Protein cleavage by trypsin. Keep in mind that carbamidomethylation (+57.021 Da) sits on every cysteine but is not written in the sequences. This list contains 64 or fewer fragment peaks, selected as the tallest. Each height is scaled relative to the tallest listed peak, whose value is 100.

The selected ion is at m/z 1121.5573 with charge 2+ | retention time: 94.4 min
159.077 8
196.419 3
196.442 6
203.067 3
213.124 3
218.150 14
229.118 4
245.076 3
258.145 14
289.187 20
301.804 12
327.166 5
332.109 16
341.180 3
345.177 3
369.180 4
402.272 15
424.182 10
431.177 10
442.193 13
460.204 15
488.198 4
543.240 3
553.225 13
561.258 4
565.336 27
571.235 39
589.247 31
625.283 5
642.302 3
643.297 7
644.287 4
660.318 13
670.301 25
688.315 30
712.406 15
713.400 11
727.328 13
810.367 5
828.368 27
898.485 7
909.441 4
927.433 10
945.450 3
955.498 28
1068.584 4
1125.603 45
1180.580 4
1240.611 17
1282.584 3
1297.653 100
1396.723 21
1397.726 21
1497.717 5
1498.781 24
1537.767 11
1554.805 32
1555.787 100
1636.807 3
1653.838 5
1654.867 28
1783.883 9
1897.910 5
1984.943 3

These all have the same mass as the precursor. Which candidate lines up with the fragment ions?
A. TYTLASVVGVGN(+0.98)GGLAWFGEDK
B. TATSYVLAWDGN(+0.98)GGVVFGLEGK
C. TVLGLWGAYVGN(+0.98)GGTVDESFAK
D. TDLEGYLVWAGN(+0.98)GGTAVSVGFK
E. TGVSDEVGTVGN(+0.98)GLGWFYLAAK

Final answer: E, TGVSDEVGTVGN(+0.98)GLGWFYLAAK. Count the b and y ions that match: 0 for A, 0 for B, 1 for C, 1 for D and 22 for E.

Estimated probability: 0.98
Labelled peaks: 159.077 [b2+], 203.067 [int. SD], 218.150 [y2+], 229.118 [int. EV], 245.076 [int. DE], 258.145 [b3+], 289.187 [y3+], 327.166 [b4-H2O+], 332.109 [int. SDE], 345.177 [b4+], 402.272 [y4+], 431.177 [int. VSDE], 442.193 [b5-H2O+], 460.204 [b5+], 565.336 [y5+], 571.235 [b6-H2O+], 589.247 [b6+], 660.318 [a7+], 670.301 [b7-H2O+], 688.315 [b7+], 712.406 [y6+], 727.328 [b8-H2O+], 828.368 [b9-H2O+], 898.485 [y7+], 927.433 [b10-H2O+], 945.450 [b10+], 955.498 [y8+], 1068.584 [y9+], 1125.603 [y10+], 1297.653 [y12+], 1396.723 [y13+], 1397.726 [y13+ isotope], 1537.767 [y15-NH3+], 1554.805 [y15+], 1653.838 [y16+], 1897.910 [y18+], 1984.943 [y19+]